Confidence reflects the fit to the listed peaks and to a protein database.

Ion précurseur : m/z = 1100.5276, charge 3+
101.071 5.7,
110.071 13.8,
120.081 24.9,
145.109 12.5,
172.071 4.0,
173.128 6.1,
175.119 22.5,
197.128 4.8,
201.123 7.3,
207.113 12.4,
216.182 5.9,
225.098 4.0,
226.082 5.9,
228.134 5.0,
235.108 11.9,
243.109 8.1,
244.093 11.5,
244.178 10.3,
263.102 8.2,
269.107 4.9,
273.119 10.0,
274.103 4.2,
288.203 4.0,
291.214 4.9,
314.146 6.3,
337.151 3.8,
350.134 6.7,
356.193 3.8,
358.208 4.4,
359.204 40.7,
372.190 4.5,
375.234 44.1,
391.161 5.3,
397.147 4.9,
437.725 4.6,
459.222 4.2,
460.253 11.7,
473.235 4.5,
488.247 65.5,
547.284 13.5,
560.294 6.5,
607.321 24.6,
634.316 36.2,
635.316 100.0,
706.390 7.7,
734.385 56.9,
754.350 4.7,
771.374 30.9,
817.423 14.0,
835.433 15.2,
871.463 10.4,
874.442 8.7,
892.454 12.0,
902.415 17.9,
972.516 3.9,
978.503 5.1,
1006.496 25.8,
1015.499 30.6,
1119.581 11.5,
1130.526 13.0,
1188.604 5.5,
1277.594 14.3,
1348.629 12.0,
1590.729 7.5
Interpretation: (itraq4)-VDEFVTGNLSFDQINQAFDLMHSGDSIR
Estimated confidence: 99%
Mods: an iTRAQ 4-plex tag on the N-terminus
Elemental formula: C141[13C]3H219N38[15N]O48S
Mass error: -2.3 ppm
Explained intensity: 94%
Cleavages seen: 21 of 27
From protein: Alcohol dehydrogenase class-3 (Adh5, P28474)
Organism: Mus musculus
Stretches of unproven order: S10-I14, N15-Q16, G24-D25
Peak identities: 175.119 y1, 288.203 y2, 375.234 y3, 547.284 y5, 634.316 y6, 771.374 y7, 902.415 y8, 1015.499 y9, 1130.526 y10, 1277.594 y11, 1348.629 y12, 1590.729 y14, 244.178 b1, 359.204 b2, 488.247 b3, 635.316 b4, 734.385 b5, 835.433 b6, 892.454 b7, 1006.496 b8, 1119.581 b9, 358.208 y3-NH3, 473.235 y4-NH3, 754.350 y7-NH3, 817.423 b6-H2O, 874.442 b7-H2O, 1188.604 b10-H2O, 216.182 a1, 460.253 a3, 607.321 a4, 706.390 a5, 978.503 a8, 172.071 internal GN, 173.128 internal VT-CO, 201.123 internal VT, 207.113 internal SF-CO, 225.098 internal HS, 228.134 internal NL, 235.108 internal SF, 243.109 internal NQ, 244.093 internal DQ, 263.102 internal FD, 269.107 internal MH, 273.119 internal TGN, 314.146 internal NQA, 350.134 internal SFD, 356.193 internal QIN, 372.190 internal VTGN, 391.161 internal FDQ, 397.147 internal HSGD, 101.071 immonium Q, 110.071 immonium H, 120.081 immonium F, 145.109 intact tag

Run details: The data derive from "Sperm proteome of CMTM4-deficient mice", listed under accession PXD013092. Sample species: Mus musculus. The peptides come from proteins digested with trypsin. Measurements were performed with Q Exactive as the instrument.